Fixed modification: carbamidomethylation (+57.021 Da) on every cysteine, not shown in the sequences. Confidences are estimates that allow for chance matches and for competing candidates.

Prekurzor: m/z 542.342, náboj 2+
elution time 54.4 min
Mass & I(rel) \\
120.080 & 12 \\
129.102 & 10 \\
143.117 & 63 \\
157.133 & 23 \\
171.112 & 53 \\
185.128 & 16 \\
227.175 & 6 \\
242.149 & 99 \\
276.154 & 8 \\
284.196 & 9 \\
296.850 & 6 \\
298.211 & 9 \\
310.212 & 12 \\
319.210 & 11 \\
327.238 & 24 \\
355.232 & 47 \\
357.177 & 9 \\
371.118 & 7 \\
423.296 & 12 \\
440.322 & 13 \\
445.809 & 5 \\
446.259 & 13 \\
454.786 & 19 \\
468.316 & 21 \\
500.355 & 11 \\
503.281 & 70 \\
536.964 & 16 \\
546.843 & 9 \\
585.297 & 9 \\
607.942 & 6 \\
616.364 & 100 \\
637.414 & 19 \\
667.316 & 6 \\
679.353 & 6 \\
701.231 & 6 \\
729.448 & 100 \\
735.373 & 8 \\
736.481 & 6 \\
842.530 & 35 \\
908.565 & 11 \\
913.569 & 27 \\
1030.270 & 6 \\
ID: QLLIEGVIAK
Certainty: strong
Alternative assignments: -
Mods: none
Formula: C50H90N12O14
Explained intensity: 53%
Bond coverage: 3 of 9
Annotation:
616.364	y6
729.448	y7 +I
842.530	y8 +L
242.149	b2 +QL
355.232	b3 +L
468.316	b4 +I
129.102	y1-18
327.238	a3
440.322	a4
157.133	IA-28 internal
185.128	IA internal
227.175	LL internal
284.196	VIA internal

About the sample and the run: enzyme=trypsin. Fragmentation by HCD; spectra measured on Orbitrap Fusion Lumos.